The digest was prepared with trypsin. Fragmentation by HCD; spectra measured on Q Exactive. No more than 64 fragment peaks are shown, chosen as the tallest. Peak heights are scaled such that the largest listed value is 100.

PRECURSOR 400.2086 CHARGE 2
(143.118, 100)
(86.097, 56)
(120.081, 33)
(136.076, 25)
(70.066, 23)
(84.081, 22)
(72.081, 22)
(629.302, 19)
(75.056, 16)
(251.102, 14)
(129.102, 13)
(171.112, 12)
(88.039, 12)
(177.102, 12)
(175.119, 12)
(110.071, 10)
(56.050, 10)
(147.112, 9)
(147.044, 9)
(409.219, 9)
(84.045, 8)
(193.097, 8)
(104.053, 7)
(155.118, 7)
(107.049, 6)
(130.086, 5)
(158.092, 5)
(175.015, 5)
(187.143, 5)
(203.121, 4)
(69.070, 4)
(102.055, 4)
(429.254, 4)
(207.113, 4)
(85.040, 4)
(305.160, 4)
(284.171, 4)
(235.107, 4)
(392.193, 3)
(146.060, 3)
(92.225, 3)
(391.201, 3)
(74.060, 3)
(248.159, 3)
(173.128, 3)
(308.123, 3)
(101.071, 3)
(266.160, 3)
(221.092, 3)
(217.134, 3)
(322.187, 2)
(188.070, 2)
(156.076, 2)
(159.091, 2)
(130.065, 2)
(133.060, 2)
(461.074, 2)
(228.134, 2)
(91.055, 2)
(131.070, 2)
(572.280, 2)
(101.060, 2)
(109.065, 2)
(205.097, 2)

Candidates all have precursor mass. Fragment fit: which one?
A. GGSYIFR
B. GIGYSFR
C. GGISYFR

Which one? B, GIGYSFR.

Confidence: fairly confident
Annotation:
175.119  y1 +R
322.187  y2 +F
409.219  y3 +S
572.280  y4 +Y
629.302  y5 +G
171.112  b2 +GI
228.134  b3 +G
391.201  b4 +Y
158.092  y1-NH3
305.160  y2-NH3
392.193  y3-NH3
143.118  a2
193.097  GY-CO internal
207.113  SF-CO internal
221.092  GY internal
235.107  SF internal
251.102  YS internal
308.123  GYS internal
86.097  imm L/I
120.081  imm F
136.076  imm Y